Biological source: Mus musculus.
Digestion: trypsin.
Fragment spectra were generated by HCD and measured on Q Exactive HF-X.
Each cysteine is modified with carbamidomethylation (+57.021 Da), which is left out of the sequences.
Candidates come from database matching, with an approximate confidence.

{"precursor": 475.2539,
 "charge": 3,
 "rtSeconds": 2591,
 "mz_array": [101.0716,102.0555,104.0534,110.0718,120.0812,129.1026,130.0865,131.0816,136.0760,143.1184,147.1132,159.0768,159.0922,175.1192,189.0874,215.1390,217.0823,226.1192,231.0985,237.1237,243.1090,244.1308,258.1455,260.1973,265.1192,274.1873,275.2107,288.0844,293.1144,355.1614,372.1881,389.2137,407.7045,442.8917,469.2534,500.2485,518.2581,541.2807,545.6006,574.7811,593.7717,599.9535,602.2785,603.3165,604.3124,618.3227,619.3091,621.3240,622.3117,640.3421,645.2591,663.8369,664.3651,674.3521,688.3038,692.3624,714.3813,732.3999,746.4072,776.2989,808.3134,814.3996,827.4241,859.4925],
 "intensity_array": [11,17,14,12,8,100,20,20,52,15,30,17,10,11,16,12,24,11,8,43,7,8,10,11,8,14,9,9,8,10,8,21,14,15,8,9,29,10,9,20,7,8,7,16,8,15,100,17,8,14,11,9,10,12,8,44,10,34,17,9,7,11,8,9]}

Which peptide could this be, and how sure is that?
KLYESALTENQK
P(correct): 0.99
Alternatives: -

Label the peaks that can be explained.
147.1132 [y_1] | 389.2137 [y_3] | 518.2581 [y_4] | 619.3091 [y_5] | 732.3999 [y_6] | 621.3240 [b_5] | 692.3624 [b_6] | 129.1026 [y_1-H2O] | 130.0865 [y_1-NH3] | 258.1455 [y_2-NH3] | 372.1881 [y_3-NH3] | 500.2485 [y_4-H2O] | 602.2785 [y_5-NH3] | 714.3813 [y_6-H2O] | 603.3165 [b_5-H2O] | 674.3521 [b_6-H2O] | 664.3651 [a_6] | 469.2534 [p-H2O^3] | 101.0716 [immonium Q] | 102.0555 [immonium E] | 136.0760 [immonium Y]